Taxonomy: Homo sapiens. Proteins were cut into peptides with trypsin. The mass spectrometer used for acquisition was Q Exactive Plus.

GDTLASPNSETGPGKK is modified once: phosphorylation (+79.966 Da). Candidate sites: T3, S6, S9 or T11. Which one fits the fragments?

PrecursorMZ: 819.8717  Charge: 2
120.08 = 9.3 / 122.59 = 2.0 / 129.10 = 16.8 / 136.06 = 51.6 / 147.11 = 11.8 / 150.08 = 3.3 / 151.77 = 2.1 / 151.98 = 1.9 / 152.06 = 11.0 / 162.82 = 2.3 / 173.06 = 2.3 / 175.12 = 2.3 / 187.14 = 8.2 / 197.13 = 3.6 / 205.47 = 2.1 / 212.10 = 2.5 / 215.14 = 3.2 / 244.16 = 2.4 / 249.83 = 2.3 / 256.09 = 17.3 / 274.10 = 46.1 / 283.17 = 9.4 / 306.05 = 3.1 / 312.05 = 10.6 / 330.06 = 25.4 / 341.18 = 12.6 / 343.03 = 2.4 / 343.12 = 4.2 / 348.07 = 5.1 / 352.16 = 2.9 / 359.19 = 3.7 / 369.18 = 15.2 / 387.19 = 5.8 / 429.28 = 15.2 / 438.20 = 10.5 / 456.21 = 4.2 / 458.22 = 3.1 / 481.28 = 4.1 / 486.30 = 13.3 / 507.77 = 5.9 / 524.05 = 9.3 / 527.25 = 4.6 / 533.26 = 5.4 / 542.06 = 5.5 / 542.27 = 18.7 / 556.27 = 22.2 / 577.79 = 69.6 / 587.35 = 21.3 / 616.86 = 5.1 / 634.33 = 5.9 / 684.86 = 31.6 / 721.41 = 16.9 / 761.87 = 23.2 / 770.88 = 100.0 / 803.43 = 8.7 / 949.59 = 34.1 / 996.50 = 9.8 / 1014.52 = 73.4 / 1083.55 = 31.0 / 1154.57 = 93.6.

Ion(s) b3 at 274.10, b4 at 387.19 and b5 at 458.22: match for S6, no match for T3. With the modification on S6 there is a fit to y10(2+) at 507.77, y8 at 803.43 and y10 at 1014.52; with it on S9 there is not. When tested against y6 at 587.35, y8 at 803.43 and y10 at 1014.52, the placement at S6 holds and the placement at T11 does not. It is on S6, making the peptide GDTLAS(ph)PNSETGPGKK.

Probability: 99%
Peak assignments:
  770.88 prec-H3PO4(2+)
  1154.57 y12-H3PO4
  1014.52 y10
  577.79 y12-H3PO4(2+)
  274.10 b3
  684.86 y14-H3PO4(2+)
  1083.55 y11-H3PO4
  587.35 y6
  542.27 y11-H3PO4(2+)
  256.09 b3-H2O
  129.10 y1-H2O
  369.18 b4-H2O
  429.28 y4
  486.30 y5
  147.11 y1
  283.17 internal-PGK
  803.43 y8
  187.14 internal-TL-CO
  634.33 y13-H3PO4(2+)
  507.77 y10(2+)
  387.19 b4
  527.25 b6-H3PO4
  359.19 a4
  197.13 internal-TL-H2O
  215.14 internal-TL
  458.22 b5
  212.10 internal-PN
  173.06 b2